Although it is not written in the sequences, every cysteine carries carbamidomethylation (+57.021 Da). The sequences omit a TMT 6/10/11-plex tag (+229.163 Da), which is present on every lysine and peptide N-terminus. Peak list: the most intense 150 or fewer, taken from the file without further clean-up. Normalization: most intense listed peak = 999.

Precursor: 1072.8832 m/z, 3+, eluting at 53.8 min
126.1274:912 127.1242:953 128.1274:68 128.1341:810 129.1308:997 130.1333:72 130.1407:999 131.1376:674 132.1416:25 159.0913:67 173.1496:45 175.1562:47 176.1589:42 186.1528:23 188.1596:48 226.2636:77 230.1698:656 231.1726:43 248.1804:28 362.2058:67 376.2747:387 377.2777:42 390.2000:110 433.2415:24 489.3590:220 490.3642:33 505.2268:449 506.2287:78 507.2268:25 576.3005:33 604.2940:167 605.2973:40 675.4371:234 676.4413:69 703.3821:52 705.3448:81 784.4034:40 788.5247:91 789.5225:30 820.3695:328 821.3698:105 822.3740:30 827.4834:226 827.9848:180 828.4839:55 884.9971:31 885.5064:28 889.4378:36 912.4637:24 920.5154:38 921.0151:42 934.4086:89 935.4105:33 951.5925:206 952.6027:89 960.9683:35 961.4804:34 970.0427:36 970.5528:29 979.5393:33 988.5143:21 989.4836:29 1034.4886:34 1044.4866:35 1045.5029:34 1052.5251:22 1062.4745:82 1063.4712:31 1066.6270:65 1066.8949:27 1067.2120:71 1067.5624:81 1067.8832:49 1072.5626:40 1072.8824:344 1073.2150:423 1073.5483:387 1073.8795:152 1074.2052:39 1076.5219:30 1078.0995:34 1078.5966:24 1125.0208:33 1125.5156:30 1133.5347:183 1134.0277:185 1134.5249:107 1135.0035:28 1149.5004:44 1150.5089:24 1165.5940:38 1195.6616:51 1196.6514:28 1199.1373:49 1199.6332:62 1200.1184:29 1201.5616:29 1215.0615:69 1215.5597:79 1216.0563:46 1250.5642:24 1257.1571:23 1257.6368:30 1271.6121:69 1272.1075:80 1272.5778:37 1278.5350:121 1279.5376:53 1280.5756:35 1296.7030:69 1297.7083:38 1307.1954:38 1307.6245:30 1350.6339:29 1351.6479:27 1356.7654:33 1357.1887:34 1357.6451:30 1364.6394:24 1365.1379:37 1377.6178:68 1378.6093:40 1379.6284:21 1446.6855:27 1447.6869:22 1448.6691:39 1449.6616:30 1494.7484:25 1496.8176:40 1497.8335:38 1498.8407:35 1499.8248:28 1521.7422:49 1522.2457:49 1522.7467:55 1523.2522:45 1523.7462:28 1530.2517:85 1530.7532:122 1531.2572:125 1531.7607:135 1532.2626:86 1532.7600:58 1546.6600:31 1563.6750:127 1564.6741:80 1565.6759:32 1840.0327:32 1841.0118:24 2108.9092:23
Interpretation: CDVTDNQSEVADKTEDYLWLK [firm]
Mass error: +0.4 ppm
Intensity explained: 84%
Cleavages seen: 20 of 20
Taxon: Homo sapiens
Measured neutral mass: 3215.628 Da
Residues whose order the peaks leave open: none
Peak labels: 126.1274 = reporter, 127.1242 = reporter, 128.1274 = reporter, 128.1341 = reporter, 129.1308 = reporter, 130.1333 = reporter, 130.1407 = reporter, 131.1376 = reporter, 132.1416 = reporter isotope, 159.0913 = imm W, 230.1698 = cleaved tag, 231.1726 = cleaved tag isotope, 362.2058 = a1, 376.2747 = y1, 377.2777 = y1 isotope, 390.2000 = b1, 489.3590 = y2, 490.3642 = y2 isotope, 505.2268 = b2, 506.2287 = b2 isotope, 576.3005 = a3, 604.2940 = b3, 605.2973 = b3 isotope, 675.4371 = y3, 676.4413 = y3 isotope, 703.3821 = int DKTE, 705.3448 = b4, 788.5247 = y4, 789.5225 = y4 isotope, 820.3695 = b5, 821.3698 = b5 isotope, 822.3740 = b5 2nd isotope, 827.4834 = y9++, 827.9848 = y9++ isotope, 828.4839 = y9++ 2nd isotope, 884.9971 = y10++, 885.5064 = y10++ isotope, 920.5154 = y11++, 921.0151 = y11++ isotope, 934.4086 = b6, 935.4105 = b6 isotope, 951.5925 = y5, 952.6027 = y5 isotope, 960.9683 = b13++, 970.0427 = y12++, 970.5528 = y12++ isotope, 1062.4745 = b7, 1063.4712 = b7 isotope, 1066.6270 = y6, 1066.8949 = prec-H2O+++, 1067.2120 = prec-NH3+++, 1072.8824 = prec+++, 1073.2150 = prec+++ isotope, 1073.5483 = prec+++ 2nd isotope, 1073.8795 = prec+++ 3rd isotope, 1078.0995 = y14++, 1078.5966 = y14++ isotope, 1125.0208 = b16-NH3++, 1125.5156 = b16-NH3++ isotope, 1133.5347 = b16++, 1134.0277 = b16++ isotope, 1134.5249 = b16++ 2nd isotope, 1149.5004 = b8, 1150.5089 = b8 isotope, 1195.6616 = y7, 1199.1373 = y16++, 1199.6332 = y16++ isotope, 1215.0615 = b17++, 1215.5597 = b17++ isotope, 1216.0563 = b17++ 2nd isotope, 1271.6121 = b18++, 1272.1075 = b18++ isotope, 1278.5350 = b9, 1279.5376 = b9 isotope, 1296.7030 = y8, 1297.7083 = y8 isotope, 1307.1954 = y18++, 1364.6394 = b19++, 1365.1379 = b19++ isotope, 1377.6178 = b10, 1378.6093 = b10 isotope, 1448.6691 = b11, 1449.6616 = b11 isotope, 1546.6600 = b12-NH3, 1563.6750 = b12, 1564.6741 = b12 isotope, 1565.6759 = b12 2nd isotope, 1840.0327 = y11

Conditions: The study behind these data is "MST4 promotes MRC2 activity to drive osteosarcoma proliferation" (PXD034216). The sample comes from Homo sapiens. Sample conditions: strain: SaOS-2; material: osteosarcoma cells; tmt mix: MST4 overexpression and empty vector control, three replicates each. Proteolytic enzyme: trypsin. The spectra come from Orbitrap Fusion, and fragmentation was by HCD.